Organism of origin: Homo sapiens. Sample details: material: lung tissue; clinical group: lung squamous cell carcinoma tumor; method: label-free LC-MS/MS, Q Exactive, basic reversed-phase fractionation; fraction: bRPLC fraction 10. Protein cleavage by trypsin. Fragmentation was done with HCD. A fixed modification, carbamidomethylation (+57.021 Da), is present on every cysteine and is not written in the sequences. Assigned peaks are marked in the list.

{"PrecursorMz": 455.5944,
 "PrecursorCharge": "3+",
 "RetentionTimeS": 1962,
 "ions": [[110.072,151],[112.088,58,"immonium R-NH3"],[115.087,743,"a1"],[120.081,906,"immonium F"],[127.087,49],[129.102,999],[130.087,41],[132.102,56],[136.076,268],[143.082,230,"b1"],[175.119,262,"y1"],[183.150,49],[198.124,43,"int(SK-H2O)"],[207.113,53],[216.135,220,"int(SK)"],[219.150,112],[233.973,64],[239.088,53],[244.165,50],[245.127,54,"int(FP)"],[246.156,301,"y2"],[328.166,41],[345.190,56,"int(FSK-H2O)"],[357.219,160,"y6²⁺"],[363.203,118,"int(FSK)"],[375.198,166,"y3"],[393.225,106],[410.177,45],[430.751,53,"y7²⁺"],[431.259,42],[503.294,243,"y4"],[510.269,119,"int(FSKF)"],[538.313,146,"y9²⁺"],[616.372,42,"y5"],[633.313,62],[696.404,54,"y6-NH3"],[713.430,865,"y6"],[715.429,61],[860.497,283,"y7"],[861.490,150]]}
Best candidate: [Carbamyl]-VFSKFPIKEAR (confidence 0.99)
Molecular formula: C64H101N17O16; Calculated monoisotopic mass: 1363.7612 Da; Cleavages seen: 9 of 10; Source protein: Receptor-type tyrosine-protein phosphatase C (PTPRC, P08575); Location: 663-673; Precursor neutral mass: 1363.761 Da